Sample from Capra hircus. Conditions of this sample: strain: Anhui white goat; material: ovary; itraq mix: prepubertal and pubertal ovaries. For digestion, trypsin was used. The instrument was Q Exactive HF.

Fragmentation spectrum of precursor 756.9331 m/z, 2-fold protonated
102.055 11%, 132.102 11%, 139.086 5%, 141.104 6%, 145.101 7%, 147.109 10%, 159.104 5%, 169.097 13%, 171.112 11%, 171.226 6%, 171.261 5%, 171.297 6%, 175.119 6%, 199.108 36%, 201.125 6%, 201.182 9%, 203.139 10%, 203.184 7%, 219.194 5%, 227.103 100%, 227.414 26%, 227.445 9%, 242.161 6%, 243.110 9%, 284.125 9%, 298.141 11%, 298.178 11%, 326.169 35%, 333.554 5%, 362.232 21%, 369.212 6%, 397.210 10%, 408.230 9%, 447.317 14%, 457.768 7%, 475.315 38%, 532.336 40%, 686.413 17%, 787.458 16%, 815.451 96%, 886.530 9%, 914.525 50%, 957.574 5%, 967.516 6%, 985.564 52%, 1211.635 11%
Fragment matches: 132.102 [y1 +L], 203.139 [y2 +A], 362.232 [b1 +[iTRAQ8plex]-G], 475.315 [b2 +L], 532.336 [b3 +G], 686.413 [b5 +PG], 815.451 [b6 +E], 914.525 [b7 +V], 985.564 [b8 +A], 1211.635 [b10 +PE], 447.317 [a2], 787.458 [a6], 886.530 [a7], 169.097 [int. AP], 171.112 [int. LG], 199.108 [int. PE-CO], 227.103 [int. PE], 284.125 [int. PGE], 298.141 [int. APE], 326.169 [int. PEV], 397.210 [int. EVAP], 102.055 [Imm-E]
Match: [iTRAQ8plex]-GLGPGEVAPEVAL
Estimated confidence: confident, 99%
Calculated mass: 1511.8502 Da
Share of listed intensity explained: 78%
Cleavages seen: 10 of 12
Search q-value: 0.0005
Residues the ladder does not order: P4-G5, P9-E10